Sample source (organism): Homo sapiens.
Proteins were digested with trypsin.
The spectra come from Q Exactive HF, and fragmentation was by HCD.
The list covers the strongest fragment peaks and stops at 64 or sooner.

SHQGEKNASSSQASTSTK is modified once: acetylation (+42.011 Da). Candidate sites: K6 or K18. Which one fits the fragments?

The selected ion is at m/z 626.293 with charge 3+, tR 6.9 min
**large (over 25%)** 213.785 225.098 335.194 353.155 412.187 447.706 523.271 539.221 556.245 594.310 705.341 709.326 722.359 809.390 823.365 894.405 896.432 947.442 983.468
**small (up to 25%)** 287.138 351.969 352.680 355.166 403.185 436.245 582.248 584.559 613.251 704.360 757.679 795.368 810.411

The site of modification is K6; the peptide is SHQGEK(ac)NASSSQASTSTK. A fit to y6 at 594.310, y9 at 896.432 and y10 at 983.468 is obtained with K6 and not with K18.

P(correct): 0.99
Identified fragments: 225.098 (b2) | 335.194 (y3) | 352.680 (y7-18^2) | 353.155 (b3) | 355.166 (b6^2) | 403.185 (b7-18^2) | 412.187 (b7^2) | 436.245 (y4) | 447.706 (b8^2) | 523.271 (y5) | 539.221 (b5) | 594.310 (y6) | 704.360 (y7-18) | 705.341 (y7-17) | 709.326 (b6) | 722.359 (y7) | 795.368 (a7) | 809.390 (y8) | 823.365 (b7) | 894.405 (b8) | 896.432 (y9) | 983.468 (y10)